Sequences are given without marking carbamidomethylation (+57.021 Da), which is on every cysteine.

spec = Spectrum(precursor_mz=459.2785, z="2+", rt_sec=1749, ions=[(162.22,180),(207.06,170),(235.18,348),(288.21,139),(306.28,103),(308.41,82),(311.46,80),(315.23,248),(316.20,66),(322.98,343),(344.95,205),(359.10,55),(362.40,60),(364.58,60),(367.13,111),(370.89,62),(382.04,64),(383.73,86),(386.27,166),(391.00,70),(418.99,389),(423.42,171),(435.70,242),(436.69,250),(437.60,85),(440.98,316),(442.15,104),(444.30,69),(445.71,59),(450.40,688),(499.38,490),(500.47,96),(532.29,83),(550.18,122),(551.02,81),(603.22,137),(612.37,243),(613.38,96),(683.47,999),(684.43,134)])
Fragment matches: 315.23 y3 +APK, 386.27 y4 +A, 499.38 y5 +I, 612.37 y6 +L, 683.47 y7 +A, 235.18 b2 +FS, 306.28 b3 +A, 532.29 b5 +LI, 288.21 b3-H2O, 207.06 a2, 450.40 parent-H2O 2+, 500.47 y5 isotope, 613.38 y6 isotope, 684.43 y7 isotope
Call: FSALIAAPK (99%)
PTMs: none
Calculated monoisotopic mass: 916.5382 Da
Explained intensity: 53%
Bonds covered: 5 of 8
From protein: Uncharacterized protein (Tb09.211.1800, Q38DX4)
Location: 47-55
Precursor neutral mass: 916.542 Da
Order not fixed by the main ion series: F1-S2, A7-K9

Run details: The analysed material came from Trypanosoma brucei. Conditions of this sample: material: cell lysate; treatment: affinity pull-down with TbUMSBP2 bait; extract: high-salt eluate, SDS-PAGE gel band, tryptic digest. Protease: trypsin. The spectra come from LTQ Orbitrap, and fragmentation was by CID. Fragment tolerance: 0.5 m/z.